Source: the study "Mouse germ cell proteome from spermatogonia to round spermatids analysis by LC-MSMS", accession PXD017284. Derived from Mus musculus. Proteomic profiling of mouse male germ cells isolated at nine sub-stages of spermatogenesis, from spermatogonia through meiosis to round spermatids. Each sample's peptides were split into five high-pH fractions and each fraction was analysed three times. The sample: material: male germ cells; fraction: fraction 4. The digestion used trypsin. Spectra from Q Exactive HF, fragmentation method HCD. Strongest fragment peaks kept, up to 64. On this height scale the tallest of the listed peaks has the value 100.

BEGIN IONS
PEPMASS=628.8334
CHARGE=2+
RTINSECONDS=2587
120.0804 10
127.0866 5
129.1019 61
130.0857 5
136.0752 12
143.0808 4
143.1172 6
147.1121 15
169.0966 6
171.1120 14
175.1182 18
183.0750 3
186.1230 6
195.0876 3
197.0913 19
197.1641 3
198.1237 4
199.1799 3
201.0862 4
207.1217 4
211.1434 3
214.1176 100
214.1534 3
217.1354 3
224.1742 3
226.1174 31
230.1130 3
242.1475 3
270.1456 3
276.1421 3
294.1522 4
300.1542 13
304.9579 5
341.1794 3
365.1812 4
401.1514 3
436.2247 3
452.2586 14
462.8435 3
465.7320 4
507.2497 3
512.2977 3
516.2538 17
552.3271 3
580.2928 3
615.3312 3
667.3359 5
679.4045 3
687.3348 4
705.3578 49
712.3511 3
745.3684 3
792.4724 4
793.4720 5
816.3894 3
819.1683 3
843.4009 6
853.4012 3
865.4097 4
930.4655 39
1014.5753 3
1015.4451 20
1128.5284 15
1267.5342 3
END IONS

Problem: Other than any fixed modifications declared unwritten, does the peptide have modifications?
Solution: None.

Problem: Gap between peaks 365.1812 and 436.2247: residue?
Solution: It works out to 71.0435, which fits alanine (A) (residue mass 71.0371).

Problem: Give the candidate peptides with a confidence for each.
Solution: VNIPQPTAASMK
Certainty: 99%

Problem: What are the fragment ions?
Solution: y1-H2O at 129.10 | y1-NH3 at 130.09 | int(AA) at 143.08 | y1 at 147.11 | a2 at 186.12 | b2-NH3 at 197.09 | int(PQ-CO) at 198.12 | int(IP) at 211.14 | b2 at 214.12 | int(PQ) at 226.12 | int(AAS) at 230.11 | int(PTA) at 270.15 | int(PTAA) at 341.18 | y3 at 365.18 | y4 at 436.22 | y9 2+ at 465.73 | y5 at 507.25 | y7-H2O at 687.33 | y7 at 705.36 | y8-NH3 at 816.39 | y9 at 930.47

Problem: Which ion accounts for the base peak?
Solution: Ion b2 is the peak at m/z 214.1176: the first 2 residues (VN), charge 1+.